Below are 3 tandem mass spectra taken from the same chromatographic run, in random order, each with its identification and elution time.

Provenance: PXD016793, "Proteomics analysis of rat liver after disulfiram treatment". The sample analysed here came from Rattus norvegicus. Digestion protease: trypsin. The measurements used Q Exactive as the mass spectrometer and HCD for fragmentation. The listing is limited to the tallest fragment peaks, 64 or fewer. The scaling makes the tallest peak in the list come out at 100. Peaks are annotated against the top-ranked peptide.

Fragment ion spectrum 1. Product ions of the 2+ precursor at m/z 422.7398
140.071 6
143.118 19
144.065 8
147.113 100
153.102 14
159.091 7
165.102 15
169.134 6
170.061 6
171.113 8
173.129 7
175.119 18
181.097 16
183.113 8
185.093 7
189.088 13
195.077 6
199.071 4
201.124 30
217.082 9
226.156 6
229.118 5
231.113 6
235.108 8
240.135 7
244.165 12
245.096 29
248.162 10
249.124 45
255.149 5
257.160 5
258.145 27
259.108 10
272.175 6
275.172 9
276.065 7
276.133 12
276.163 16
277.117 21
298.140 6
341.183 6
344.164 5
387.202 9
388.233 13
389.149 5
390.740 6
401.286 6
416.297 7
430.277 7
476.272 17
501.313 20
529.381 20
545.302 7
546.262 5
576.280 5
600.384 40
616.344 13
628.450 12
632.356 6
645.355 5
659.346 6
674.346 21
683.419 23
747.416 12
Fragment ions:
- y1, 175.12
- y3, 388.23
- y4, 501.31
- y5, 600.38
- y6, 747.42
- b2, 245.10
- b3, 344.16
- y6-64, 683.42
- b2-64, 181.10
- parent-64^2+, 390.74
Candidate sequences:
1. PM(ox)VIVNR 0.99
RT: 41.6 min

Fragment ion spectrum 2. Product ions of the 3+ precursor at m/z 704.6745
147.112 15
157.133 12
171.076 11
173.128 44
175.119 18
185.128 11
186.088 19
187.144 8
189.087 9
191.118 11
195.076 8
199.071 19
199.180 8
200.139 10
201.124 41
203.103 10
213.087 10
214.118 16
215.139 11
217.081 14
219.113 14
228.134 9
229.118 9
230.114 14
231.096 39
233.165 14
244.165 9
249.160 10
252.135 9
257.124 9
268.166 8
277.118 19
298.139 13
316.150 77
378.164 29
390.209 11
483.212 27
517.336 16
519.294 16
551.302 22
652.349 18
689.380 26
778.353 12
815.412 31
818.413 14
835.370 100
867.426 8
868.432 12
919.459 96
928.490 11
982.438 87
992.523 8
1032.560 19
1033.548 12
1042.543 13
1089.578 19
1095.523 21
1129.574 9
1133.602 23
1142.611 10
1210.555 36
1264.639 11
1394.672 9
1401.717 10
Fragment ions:
- y1, 147.11
- y4, 517.34
- y6, 689.38
- y7, 818.41
- y9, 1032.56
- y10, 1133.60
- y11, 1264.64
- b2, 217.08
- b3, 316.15
- b2-18, 199.07
- b3-18, 298.14
- b5-18, 483.21
- a2, 189.09
- NAA internal, 257.12
Candidate sequences:
1. ESVNAAFEMTLTEGN(deam)KLEK 0.95
RT: 103.2 min

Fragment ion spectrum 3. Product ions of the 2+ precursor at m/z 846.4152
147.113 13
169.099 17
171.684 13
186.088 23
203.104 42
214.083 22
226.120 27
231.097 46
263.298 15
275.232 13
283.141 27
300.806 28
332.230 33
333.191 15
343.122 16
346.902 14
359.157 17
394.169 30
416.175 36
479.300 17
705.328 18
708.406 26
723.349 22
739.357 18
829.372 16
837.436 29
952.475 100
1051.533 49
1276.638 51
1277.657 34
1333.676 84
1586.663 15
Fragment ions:
- y1, 147.11
- y2, 332.23
- y3, 479.30
- y5, 708.41
- y6, 837.44
- y7, 952.48
- y8, 1051.53
- y10, 1276.64
- y11, 1333.68
- b2, 231.10
- b3, 359.16
- b4, 416.18
- a2, 203.10
- QG internal, 186.09
- PQ internal, 226.12
- QGP internal, 283.14
- FK(cam) internal, 333.19
Candidate sequences:
1. TEQGPQVDETQFK(cam)K 0.90
RT: 48.8 min